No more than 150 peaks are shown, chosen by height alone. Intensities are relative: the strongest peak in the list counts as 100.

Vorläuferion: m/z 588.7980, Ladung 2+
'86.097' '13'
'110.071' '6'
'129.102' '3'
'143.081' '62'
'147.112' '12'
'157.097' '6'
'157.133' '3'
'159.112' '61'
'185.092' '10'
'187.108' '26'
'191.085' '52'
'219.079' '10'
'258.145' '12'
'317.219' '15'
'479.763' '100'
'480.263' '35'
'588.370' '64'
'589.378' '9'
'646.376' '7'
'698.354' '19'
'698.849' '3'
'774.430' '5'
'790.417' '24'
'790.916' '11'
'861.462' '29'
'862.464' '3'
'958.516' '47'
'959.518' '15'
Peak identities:
147.112	y1 +K
317.219	y3 +GL
646.376	y6 +TLD
774.430	y7 +Q
861.462	y8 +S
958.516	y9 +P
479.763	y9^2+
219.079	b2 +SM
129.102	y1-18
191.085	a2
157.097	int. PS-28
185.092	int. PS
86.097	L/I immonium
480.263	y9^2+ isotope
862.464	y8 isotope
959.518	y9 isotope
ID: SMPSQTLDGLK, probability 99%
Modifications: none
Formula: C49H85N13O18S
Calculated monoisotopic mass: 1175.5856 Da
Precursor mass error: -3.5 ppm
Intensity explained: 55%
Organism: Pseudomonas putida

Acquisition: In terms of species, the sample is from Pseudomonas putida KT2440. The digest was prepared with trypsin. The mass spectrometer was LTQ Orbitrap XL.